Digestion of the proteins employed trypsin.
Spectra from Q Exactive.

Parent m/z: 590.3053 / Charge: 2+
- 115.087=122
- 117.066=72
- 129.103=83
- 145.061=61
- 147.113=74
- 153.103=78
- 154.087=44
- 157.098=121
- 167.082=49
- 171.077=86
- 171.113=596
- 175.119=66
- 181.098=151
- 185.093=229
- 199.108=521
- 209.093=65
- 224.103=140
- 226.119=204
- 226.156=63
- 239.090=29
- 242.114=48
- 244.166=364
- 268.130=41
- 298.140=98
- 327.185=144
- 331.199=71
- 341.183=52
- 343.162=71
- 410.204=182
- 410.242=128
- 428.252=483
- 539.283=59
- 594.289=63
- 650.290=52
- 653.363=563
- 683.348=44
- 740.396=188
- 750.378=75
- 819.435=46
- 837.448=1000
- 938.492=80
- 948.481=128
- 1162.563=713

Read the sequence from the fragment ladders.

For precursor m/z 590.3053 and charge 2+: neutral mass 1178.596 Da.

Start at 19.018 (water plus a proton) and follow the y series from the C-terminus:
y1 147.113: +128.095 = K
y2 244.166: +97.053 = P
y3 331.199: +87.033 = S
y4 428.252: +97.053 = P
y6 653.363: +225.111 = a gap consistent with P + Q
y7 740.396: +87.033 = S
y8 837.448: +97.052 = P
y9 938.492: +101.044 = T
End of the y ladder to MH+: 241.11 = a gap (residues unknown)

Reading the b ions from the N-terminus, with a proton (1.007) as the start:
b2 145.061: +144.054 = a gap consistent with G + S
b3 242.114: +97.053 = P
b4 343.162: +101.048 = T

These singly charged ions give only part of the sequence: <144.054>PTPS<225.111>PSPK.

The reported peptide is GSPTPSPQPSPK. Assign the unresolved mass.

GS weighs 144.053, for the gap of 144.054.
PQ weighs 225.111, for the gap of 225.111.
Its calculated mass is 1178.593 Da, and the precursor gives 1178.596.

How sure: near certain, 99%
Peak assignments:
ion	m/z
a(2)+	117.066
y(1)-H2O+	129.103
b(2)+	145.061
y(1)+	147.113
SP-CO internal	157.098
SP-H2O internal	167.082
PT-CO internal	171.113
PT-H2O internal	181.098
SP internal	185.093
PT internal	199.108
b(3)-H2O+	224.103
PQ internal	226.119
y(2)-H2O+	226.156
b(3)+	242.114
y(2)+	244.166
y(6)++	327.185
y(3)+	331.199
b(4)+	343.162
PSPQ internal	410.204
y(4)-H2O+	410.242
y(4)+	428.252
y(5)-NH3+	539.283
PSPQPS internal	594.289
y(6)+	653.363
y(7)+	740.396
y(8)-H2O+	819.435
y(8)+	837.448
y(9)+	938.492